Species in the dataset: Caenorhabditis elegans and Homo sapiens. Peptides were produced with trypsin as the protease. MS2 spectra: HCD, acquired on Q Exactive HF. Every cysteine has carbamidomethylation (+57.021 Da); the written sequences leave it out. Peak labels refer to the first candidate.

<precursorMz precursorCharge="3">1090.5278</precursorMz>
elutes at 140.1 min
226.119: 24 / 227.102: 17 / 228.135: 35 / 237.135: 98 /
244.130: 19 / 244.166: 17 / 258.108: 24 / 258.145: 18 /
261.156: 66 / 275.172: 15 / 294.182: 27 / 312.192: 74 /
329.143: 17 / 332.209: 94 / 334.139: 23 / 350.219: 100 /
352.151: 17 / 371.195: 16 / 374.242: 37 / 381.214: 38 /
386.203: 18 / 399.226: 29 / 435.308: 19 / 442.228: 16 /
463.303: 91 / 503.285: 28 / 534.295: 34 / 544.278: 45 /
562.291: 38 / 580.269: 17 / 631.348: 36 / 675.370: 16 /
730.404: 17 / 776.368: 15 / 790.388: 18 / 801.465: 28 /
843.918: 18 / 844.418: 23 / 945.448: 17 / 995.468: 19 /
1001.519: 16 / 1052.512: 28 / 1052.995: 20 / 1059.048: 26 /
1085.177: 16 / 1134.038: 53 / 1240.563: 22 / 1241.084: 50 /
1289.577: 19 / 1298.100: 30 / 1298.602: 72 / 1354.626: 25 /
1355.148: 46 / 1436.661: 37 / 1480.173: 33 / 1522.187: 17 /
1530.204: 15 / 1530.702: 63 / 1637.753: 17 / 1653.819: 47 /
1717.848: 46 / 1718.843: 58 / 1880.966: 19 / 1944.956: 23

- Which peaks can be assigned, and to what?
  y2 +NK 261.156, y3 +L 374.242, y4 +E 503.285, y5 +Q 631.348, y6 +V 730.404, y9 +AEA 1001.519, y15(2+) 843.918, y18(2+) +TSD 995.468, y19(2+) +N 1052.512, y20(2+) +Y 1134.038, y22(2+) +NV 1240.563, y23(2+) +D 1298.100, y24(2+) +I 1354.626, y27(2+) +TSY 1530.204, b3 +PLT 312.192, b4 +S 399.226, b5 +Y 562.291, b6 +I 675.370, b7 +D 790.388, y2-17 244.130, y23-17(2+) 1289.577, b3-18 294.182, b4-18 381.214, b5-18 544.278, a5 534.295, internal DNV 329.143, internal TSY-18 334.139, internal TSY 352.151, internal QEL 371.195, internal IDNV 442.228, y15(2+) 13C 844.418, y23(2+) 13C 1298.602

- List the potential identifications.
  PLTSYIDNVYNTSDNNRSDVAEAVQELNK
Confidence in the match: almost certain